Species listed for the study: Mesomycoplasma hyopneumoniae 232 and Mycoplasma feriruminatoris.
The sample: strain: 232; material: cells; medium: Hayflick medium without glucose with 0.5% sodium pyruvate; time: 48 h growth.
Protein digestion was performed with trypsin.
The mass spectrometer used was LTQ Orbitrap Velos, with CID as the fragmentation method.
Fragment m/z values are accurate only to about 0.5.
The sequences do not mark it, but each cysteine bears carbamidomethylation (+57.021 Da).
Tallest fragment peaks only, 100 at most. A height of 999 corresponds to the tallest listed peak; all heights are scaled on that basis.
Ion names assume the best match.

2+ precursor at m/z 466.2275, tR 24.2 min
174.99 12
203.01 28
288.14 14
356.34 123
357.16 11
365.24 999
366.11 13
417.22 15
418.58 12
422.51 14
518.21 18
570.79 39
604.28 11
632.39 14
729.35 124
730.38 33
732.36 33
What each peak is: 288.14 (y2 +LR); 417.22 (y3 +E); 729.35 (y6 +PNT); 365.24 (y6++); 203.01 (b2 +SD); 356.34 (y6-H2O++); 730.38 (y6 13C)
Top candidate: SDPNTELR
Confidence: 99%
Modified residues: none
Calculated mass: 930.4407 Da
Mass error: -0.2 ppm
Bonds covered: 3 of 7
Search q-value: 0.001
Protein match: Membrane protein P80 (mhp363, Q600U1)
Taxon: Mesomycoplasma hyopneumoniae
Order taken from the database: S1-D2, P3-T5, L7-R8